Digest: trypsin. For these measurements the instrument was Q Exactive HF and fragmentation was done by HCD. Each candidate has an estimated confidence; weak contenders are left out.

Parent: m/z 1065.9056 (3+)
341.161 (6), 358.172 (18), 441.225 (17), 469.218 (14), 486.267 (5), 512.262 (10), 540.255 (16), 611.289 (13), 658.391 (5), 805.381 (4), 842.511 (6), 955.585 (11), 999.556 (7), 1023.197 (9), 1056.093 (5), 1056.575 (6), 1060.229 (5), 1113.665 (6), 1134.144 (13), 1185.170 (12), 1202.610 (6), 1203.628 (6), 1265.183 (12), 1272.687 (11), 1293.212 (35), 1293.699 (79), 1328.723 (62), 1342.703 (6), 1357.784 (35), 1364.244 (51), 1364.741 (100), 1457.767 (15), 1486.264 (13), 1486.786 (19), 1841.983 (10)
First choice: AGPGWAAGC(cam)TGVIRPASQTPFSALAIAVLAER [0.90]
Elemental formula: C142H227N41O41S; Calculated mass: 3194.6659 Da; Precursor error: +9.1 ppm; Cleavages seen: 12 of 31; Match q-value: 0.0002; Neutral mass: 3194.695 Da
Fragment assignments:
- 658.391: y6
- 842.511: y8
- 955.585: y9
- 1113.665: y11
- 1357.784: y13
- 1841.983: y18
- 999.556: y19++
- 1056.093: y20++
- 1134.144: y22++
- 1293.212: y25++
- 1328.723: y26++
- 1364.244: y27++
- 469.218: b5
- 540.255: b6
- 611.289: b7
- 358.172: y3-NH3
- 441.225: a5
- 512.262: a6
- 1060.229: p-NH3+++
- 341.161: PGW internal
- 1364.741: y27++ isotope